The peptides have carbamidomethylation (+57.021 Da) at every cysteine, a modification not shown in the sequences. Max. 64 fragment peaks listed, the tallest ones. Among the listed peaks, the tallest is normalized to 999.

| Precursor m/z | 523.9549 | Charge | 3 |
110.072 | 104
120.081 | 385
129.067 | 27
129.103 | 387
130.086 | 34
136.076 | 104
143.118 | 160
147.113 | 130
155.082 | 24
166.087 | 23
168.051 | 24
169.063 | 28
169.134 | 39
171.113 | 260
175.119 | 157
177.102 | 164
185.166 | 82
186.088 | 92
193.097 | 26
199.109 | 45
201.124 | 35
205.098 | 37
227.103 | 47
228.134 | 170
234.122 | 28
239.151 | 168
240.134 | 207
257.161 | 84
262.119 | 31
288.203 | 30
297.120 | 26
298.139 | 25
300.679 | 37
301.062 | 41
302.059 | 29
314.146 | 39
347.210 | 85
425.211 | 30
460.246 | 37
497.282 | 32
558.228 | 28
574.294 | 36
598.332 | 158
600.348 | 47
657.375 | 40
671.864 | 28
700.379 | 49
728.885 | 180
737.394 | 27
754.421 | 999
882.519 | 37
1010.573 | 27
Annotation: 175.119 is y1 | 600.348 is y6 | 300.679 is y6(2+) | 657.375 is y7 | 754.421 is y8 | 882.519 is y9 | 1010.573 is y10 | 598.332 is y12(2+) | 671.864 is y13(2+) | 700.379 is y14(2+) | 728.885 is y15(2+) | 171.113 is b2 | 228.134 is b3 | 737.394 is y8-NH3 | 497.282 is y10-NH3(2+) | 143.118 is a2 | 155.082 is internal PG | 177.102 is internal GF-CO | 186.088 is internal GQ | 201.124 is internal TV | 205.098 is internal GF | 257.161 is internal QK | 262.119 is internal GGF | 314.146 is internal GQQ | 120.081 is immonium F
What it could be:
* LGGFGQQKPGPGTVAR - 99%
Molecular formula: C69H112N22O20 | Backbone bonds with an ion: 10 of 15 | Protein match: LPS-assembly protein LptD (lptD, A1B0G7) | Residues: 784-799 | Observed mass: 1568.843 Da | Order not shown by the fragments: G5-Q6, P11-A15

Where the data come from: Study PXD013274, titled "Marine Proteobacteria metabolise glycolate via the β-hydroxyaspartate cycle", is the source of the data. The material is from Paracoccus denitrificans PD1222. Protease used: trypsin. Acquisition instrument: Q Exactive.